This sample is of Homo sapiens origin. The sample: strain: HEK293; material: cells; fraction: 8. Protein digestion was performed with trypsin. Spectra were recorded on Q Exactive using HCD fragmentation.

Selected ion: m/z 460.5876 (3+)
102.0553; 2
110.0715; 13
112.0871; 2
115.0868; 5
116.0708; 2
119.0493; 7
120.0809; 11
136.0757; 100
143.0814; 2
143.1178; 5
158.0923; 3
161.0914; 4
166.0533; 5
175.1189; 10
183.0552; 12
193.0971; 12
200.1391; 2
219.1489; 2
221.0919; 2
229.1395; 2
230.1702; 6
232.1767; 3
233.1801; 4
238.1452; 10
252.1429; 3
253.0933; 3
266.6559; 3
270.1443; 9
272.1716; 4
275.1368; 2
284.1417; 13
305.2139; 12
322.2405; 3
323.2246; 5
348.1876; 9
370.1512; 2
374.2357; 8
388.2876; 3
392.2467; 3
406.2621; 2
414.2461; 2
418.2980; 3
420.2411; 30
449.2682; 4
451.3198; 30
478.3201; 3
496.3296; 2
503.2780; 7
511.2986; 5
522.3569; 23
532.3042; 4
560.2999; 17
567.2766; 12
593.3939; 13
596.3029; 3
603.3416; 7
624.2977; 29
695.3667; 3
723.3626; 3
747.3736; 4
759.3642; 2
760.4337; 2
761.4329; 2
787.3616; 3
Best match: (tmtpro)-N(deam)M(ox)GYAAK(tmtpro)
Chance of being right: 99%
Molecular formula: C48[13C]14H100N10[15N]4O18S | Error: -0.2 ppm | Share of listed intensity explained: 59% | Protein's organism: Homo sapiens | Precursor neutral mass: 1378.741 Da | Order not fixed by the main ion series: none
Marked peaks:
m/z 115.09: internal AA-CO
m/z 136.08: imm(Y)
m/z 143.08: internal AA
m/z 193.10: internal GY-CO
m/z 221.09: internal GY
m/z 305.21: tag ion
m/z 392.25: a(1)
m/z 420.24: b(1)
m/z 451.32: y(1)
m/z 503.28: b(2)-CH4SO
m/z 522.36: y(2)
m/z 560.30: b(3)-CH4SO
m/z 567.28: b(2)
m/z 593.39: y(3)
m/z 596.30: a(3)
m/z 624.30: b(3)
m/z 723.36: b(4)-CH4SO
m/z 759.36: a(4)
m/z 787.36: b(4)